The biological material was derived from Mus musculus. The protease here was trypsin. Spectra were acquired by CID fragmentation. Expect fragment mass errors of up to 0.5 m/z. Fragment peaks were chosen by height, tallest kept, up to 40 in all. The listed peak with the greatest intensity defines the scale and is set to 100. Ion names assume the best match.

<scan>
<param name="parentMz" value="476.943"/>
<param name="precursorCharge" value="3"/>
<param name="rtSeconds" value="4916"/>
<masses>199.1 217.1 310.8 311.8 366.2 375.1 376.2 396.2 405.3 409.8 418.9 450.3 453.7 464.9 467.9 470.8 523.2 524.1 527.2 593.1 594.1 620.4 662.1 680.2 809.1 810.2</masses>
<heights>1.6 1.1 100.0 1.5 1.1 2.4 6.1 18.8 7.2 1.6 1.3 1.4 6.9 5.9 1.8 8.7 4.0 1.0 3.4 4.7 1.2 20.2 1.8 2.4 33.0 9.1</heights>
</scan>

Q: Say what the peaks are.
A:
  310.8 y3 2+
  375.1 y4 2+
  376.2 y1
  396.2 b5-H2O 2+
  405.3 b5 2+
  453.7 b6 2+
  470.8 precursor-H2O 3+
  523.2 y2
  524.1 y2 isotope
  527.2 b7 2+
  593.1 b3
  594.1 b3 isotope
  620.4 y3
  680.2 b4
  809.1 b5
  810.2 b5 isotope

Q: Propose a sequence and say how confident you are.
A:
1. [TMT6plex]-SLYSEPFK[TMT6plex], probability 99%

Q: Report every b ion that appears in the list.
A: b3, b4, b5, b6 and b7.

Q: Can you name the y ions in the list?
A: y1, y2, y3 and y4.